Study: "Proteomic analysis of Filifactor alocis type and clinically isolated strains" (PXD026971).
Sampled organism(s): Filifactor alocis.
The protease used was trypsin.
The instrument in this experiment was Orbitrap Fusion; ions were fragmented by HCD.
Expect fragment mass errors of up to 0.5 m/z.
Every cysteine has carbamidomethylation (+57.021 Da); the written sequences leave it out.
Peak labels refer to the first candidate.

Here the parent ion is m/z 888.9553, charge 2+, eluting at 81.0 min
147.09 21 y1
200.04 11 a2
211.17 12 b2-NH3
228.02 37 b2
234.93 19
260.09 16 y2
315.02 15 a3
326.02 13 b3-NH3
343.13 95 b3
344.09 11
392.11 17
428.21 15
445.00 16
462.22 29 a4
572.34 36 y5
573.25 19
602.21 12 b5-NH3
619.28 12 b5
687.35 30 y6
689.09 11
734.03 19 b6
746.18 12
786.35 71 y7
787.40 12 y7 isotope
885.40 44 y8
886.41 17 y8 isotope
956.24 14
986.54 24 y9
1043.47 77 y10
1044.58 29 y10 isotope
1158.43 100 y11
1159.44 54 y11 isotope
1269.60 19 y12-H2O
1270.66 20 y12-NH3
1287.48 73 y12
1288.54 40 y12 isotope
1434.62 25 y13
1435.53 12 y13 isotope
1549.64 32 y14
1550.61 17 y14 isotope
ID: LNDFEDGTVVDAQLLK (confidence 99%)
Modifications: none
Molecular formula: C78H125N19O28
Calculated mass: 1775.8941 Da
Source protein: Large ribosomal subunit protein uL15 (rplO, D6GQ53)
Species: Filifactor alocis